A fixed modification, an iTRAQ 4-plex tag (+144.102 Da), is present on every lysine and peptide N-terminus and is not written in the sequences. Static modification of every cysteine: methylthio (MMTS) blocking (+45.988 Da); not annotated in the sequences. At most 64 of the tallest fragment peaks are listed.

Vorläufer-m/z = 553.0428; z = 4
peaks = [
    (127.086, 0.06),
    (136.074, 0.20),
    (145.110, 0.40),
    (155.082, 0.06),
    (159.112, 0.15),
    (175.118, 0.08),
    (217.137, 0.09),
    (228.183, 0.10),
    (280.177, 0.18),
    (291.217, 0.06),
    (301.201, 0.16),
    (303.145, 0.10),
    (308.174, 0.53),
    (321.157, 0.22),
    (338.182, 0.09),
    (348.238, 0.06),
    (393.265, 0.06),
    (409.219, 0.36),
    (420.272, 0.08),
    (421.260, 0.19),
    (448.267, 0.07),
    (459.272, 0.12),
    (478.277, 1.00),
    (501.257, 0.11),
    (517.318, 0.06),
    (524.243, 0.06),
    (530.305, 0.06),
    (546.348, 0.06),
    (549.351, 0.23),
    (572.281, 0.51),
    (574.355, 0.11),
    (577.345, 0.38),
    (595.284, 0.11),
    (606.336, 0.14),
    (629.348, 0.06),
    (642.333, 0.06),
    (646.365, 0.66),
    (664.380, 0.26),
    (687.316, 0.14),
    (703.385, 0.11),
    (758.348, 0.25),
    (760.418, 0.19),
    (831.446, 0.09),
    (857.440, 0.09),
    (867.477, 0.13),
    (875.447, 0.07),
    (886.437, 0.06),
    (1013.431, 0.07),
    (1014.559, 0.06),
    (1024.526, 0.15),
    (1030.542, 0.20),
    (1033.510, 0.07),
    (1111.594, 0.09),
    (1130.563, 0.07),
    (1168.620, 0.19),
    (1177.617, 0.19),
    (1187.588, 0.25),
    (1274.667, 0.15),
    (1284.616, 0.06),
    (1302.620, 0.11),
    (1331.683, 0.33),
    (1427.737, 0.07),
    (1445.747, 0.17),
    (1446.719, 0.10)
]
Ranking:
- YLGVSVDGPFKADAYRY [99%]
Modifications: only the fixed ones
Elemental formula: C98[13C]6H153N23[15N]2O28
Monoisotopic mass: 2208.1459 Da
Precursor error: -1.7 ppm
Intensity explained: 65%
Backbone bonds with an ion: 15 of 16
Source protein: Adenosylhomocysteinase (ahcY, A0A2W1K676)
Residues: 452-468
Order taken from the database: A14-Y15
Matched peaks: internal GP-CO 127.086, imm. Y 136.074, whole tag 145.110, internal GP 155.082, a1 280.177, b1 308.174, y2-NH3 321.157, y2 338.182, a2 393.265, internal FK 420.272, b2 421.260, internal KAD 459.272, b3 478.277, internal KADA 530.305, a4 549.351, y4 572.281, b4 577.345, internal FKAD 606.336, b5-H2O 646.365, b5 664.380, y5 687.316, y6 758.348, y14-H2O(2+) 857.440, y15-NH3(2+) 886.437, b16(2+) 1014.559, y7 1030.542, y8 1177.617, y9 1274.667, y10 1331.683, y11 1446.719

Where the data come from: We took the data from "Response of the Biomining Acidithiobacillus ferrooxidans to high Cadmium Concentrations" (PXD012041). Sample species: Acidithiobacillus ferrooxidans ATCC 53993. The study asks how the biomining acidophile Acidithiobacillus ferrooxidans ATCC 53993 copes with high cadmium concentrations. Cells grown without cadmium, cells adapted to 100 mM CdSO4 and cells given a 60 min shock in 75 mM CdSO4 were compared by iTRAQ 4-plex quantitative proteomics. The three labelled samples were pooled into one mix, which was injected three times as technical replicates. Experimental condition: strain: ATCC 53993; material: cells; itraq mix: control (114), adapted to 100 mM CdSO4 (115), 60 min shock in 75 mM CdSO4 (116). Proteolytic enzyme: trypsin. For these measurements the instrument was TripleTOF 5600.